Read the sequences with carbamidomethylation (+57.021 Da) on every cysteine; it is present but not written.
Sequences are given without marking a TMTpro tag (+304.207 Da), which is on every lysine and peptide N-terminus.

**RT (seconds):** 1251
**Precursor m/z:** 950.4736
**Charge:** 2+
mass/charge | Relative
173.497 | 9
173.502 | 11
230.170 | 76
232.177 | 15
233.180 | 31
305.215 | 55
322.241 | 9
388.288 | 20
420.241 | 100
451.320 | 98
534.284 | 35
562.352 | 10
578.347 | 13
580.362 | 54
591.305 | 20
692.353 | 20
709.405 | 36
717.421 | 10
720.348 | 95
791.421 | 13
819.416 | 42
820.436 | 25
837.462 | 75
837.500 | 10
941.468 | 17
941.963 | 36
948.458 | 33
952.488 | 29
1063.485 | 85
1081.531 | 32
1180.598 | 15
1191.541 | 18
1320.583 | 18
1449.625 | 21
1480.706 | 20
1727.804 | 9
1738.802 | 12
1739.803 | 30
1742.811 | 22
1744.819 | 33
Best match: DNGEVEDQEEK, very strong, 99%
Formula: C66[13C]14H128N16[15N]4O32 | Monoisotopic mass: 1898.9355 Da | Precursor mass error: -1.5 ppm | Matched intensity: 76% | Bonds covered: 10 of 10 | Protein match: non-specific serine/threonine protein kinase (Srpk2, A0A8I6GM61) | Location: 505-515 | Order taken from the database: none
Fragment matches:
ion	m/z
intact tag	305.215
b1+	420.241
y1+	451.320
b2+	534.284
y2-H2O+	562.352
y2+	580.362
b3+	591.305
a4+	692.353
y3+	709.405
b4+	720.348
a5+	791.421
b5+	819.416
y4-NH3+	820.436
y4+	837.462
parent-H2O++	941.468
parent-NH3++	941.963
b6+	948.458
y5+	952.488
b7+	1063.485
y6+	1081.531
y7+	1180.598
b8+	1191.541
b9+	1320.583
b10+	1449.625
y10+	1480.706

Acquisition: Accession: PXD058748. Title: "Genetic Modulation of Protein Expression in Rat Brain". The sample was sourced from Rattus norvegicus. Sample conditions: material: whole brain. Protein cleavage by trypsin. MS2 spectra: HCD, acquired on Orbitrap Fusion.